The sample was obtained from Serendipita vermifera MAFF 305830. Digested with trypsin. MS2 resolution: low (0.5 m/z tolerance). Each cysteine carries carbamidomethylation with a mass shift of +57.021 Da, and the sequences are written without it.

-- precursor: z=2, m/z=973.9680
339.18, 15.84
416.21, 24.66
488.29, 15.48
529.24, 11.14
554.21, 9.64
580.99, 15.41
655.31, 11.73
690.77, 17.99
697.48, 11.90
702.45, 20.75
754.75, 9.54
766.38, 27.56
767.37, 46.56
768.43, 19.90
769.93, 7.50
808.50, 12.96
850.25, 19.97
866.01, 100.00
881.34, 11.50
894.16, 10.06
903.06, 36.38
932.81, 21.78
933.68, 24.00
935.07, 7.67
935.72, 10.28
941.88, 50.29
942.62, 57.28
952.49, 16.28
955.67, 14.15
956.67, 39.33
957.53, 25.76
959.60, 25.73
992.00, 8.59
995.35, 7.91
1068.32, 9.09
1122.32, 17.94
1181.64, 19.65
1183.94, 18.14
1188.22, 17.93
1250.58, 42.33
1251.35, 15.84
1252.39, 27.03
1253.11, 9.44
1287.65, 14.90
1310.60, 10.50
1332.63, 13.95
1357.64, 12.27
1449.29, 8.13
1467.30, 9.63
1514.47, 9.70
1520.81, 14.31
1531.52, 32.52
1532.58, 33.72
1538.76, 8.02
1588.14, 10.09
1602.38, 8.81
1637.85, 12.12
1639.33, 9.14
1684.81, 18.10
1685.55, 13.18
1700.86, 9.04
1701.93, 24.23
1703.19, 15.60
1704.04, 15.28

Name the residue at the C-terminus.
It is arginine (R).

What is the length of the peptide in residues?
Number of residues: 20.

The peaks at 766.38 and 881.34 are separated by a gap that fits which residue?
Measured gap 114.96 versus residue mass 115.03: a match to aspartate (D).

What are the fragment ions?
866.01 is y18²⁺ | 1250.58 is y13 | 766.38 is y7 | 416.21 is b4 | 1701.93 is b18 | 1181.64 is b13 | 1684.81 is b18-NH3 | 952.49 is y9 | 808.50 is b9-NH3 | 697.48 is b7 | 881.34 is y8 | 1310.60 is b14-H2O

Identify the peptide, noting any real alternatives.
TDKAPALGAGLADM[Oxidation]SNGDAR
ID confidence: very strong

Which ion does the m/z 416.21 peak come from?
m/z 416.21, ion b4, the first 4 residues (TDKA), charge 1+.